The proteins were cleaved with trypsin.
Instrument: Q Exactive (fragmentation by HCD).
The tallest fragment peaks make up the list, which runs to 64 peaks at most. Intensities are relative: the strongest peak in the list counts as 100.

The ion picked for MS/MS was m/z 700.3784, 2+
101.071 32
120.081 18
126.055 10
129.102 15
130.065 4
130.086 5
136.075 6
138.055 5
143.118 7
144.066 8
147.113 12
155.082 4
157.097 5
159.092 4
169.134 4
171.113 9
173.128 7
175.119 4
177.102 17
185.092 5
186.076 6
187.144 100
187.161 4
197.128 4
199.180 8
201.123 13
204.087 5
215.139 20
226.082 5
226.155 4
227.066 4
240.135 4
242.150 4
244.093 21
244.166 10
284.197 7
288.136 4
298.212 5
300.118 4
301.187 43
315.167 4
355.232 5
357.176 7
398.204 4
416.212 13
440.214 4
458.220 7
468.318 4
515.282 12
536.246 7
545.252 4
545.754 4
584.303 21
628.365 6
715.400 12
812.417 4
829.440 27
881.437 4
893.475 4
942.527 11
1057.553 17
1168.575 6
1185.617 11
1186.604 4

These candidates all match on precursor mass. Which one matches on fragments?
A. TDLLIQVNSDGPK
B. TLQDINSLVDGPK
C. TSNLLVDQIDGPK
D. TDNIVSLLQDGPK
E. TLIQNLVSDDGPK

Answer: B, TLQDINSLVDGPK.

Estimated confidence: probable, 90%
Ion assignments: 101.071 [Q immonium]; 129.102 [y1-H2O]; 130.086 [y1-NH3]; 147.113 [y1]; 155.082 [internal GP]; 173.128 [internal SL-CO]; 187.144 [a2]; 197.128 [b2-H2O]; 201.123 [internal SL]; 215.139 [b2]; 226.155 [y2-H2O]; 242.150 [internal LQ]; 244.093 [internal QD]; 244.166 [y2]; 301.187 [y3]; 315.167 [internal INS]; 357.176 [internal LQD]; 398.204 [y4-H2O]; 416.212 [y4]; 440.214 [b4-H2O]; 458.220 [b4]; 515.282 [y5]; 584.303 [y11-H2O^2]; 628.365 [y6]; 715.400 [y7]; 812.417 [y8-NH3]; 829.440 [y8]; 942.527 [y9]; 1057.553 [y10]; 1168.575 [y11-NH3]; 1185.617 [y11]